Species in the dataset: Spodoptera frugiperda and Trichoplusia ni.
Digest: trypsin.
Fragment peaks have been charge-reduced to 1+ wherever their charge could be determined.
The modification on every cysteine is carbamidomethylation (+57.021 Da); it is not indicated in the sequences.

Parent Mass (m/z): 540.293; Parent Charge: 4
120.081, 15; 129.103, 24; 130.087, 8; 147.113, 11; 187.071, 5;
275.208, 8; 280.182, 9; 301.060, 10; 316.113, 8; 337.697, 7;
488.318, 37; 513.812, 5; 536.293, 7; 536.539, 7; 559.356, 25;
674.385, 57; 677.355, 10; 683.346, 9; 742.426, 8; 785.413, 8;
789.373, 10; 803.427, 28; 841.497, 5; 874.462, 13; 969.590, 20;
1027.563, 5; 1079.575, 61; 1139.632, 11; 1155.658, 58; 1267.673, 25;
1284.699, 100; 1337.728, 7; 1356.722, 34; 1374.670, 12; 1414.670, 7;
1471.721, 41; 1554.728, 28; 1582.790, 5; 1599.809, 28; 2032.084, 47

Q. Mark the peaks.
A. 147.113 [y1 +K]; 275.208 [y2 +K]; 488.318 [y5 +GGV]; 559.356 [y6 +A]; 280.182 [y6^2+]; 674.385 [y7 +D]; 337.697 [y7^2+]; 803.427 [y8 +E]; 874.462 [y9 +A]; 677.355 [y19^3+]; 969.590 [b8]; 513.812 [b9^2+ +G]; 1155.658 [b10 +E]; 1284.699 [b11 +E]; 1599.809 [b14 +AED]; 129.103 [y1-18]; 130.087 [y1-17]; 785.413 [y8-18]; 1267.673 [b11-17]; 1337.728 [b12-18]; 1582.790 [b14-17]; 1079.575 [prec^2+]; 187.071 [internal-GE]; 316.113 [internal-GEE]; 742.426 [internal-PLRVEF]; 120.081 [imm(F)]

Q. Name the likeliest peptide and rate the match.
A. KPLRVEFVGEEAEDAGGVKK (0.99)

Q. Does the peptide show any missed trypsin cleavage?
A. 2, located after R4 and K19.